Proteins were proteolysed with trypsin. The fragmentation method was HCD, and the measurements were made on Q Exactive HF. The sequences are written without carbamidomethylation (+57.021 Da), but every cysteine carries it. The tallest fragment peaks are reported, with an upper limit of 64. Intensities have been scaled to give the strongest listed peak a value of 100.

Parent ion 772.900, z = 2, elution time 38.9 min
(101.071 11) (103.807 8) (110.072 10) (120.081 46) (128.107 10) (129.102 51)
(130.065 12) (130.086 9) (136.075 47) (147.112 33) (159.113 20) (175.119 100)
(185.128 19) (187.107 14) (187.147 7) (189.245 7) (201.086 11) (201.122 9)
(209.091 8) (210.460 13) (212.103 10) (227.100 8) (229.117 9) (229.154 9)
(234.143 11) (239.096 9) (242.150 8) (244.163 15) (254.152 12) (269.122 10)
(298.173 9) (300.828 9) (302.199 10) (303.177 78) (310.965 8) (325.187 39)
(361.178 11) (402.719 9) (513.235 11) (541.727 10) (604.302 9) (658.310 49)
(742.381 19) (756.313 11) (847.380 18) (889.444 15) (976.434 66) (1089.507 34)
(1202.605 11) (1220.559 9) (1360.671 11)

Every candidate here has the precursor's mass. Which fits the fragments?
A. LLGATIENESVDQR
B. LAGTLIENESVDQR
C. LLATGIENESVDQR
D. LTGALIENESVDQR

B, LAGTLIENESVDQR.

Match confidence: 0.99
Fragment assignments: immonium Q = 101.071; y1 = 175.119; b2 = 185.128; b3 = 242.150; y2 = 303.177; b4-H2O = 325.187; y5 = 604.302; y7 = 847.380; y8 = 976.434; y9 = 1089.507; y10 = 1202.605; y12 = 1360.671